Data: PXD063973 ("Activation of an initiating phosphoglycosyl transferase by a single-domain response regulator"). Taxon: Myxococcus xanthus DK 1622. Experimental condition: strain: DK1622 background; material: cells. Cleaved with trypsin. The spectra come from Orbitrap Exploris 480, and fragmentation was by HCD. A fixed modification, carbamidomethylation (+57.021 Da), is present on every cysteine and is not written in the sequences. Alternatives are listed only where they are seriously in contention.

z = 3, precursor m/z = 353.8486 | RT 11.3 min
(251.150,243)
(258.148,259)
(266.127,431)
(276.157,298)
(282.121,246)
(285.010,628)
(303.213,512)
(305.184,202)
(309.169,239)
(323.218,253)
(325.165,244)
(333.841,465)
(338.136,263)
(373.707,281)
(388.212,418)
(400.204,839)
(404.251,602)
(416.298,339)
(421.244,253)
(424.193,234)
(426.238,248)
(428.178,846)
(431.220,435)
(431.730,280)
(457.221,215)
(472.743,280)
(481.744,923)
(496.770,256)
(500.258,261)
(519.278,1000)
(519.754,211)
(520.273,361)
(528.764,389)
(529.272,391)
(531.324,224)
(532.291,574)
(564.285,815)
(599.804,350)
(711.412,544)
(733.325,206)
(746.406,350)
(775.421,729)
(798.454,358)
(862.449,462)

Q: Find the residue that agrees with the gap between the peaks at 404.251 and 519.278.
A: The difference is 115.027, which corresponds to aspartate (D), residue mass 115.027.

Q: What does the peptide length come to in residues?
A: It has 9 residues.

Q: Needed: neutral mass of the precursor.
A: With 1.00728 as the proton mass, (m/z − 1.00728) × 3 = 1058.524 Da.

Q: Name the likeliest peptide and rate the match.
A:
* PTDNLDKEK (confidence 0.99)

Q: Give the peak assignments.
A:
258.148,y2-H2O
276.157,y2
373.707,y6++
404.251,y3
428.178,b4
431.220,y7++
457.221,b8++
472.743,y8-H2O++
481.744,y8++
519.278,y4
746.406,y6

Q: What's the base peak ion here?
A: Ion y4 is the peak at m/z 519.278: the last 4 residues (DKEK), charge 1+.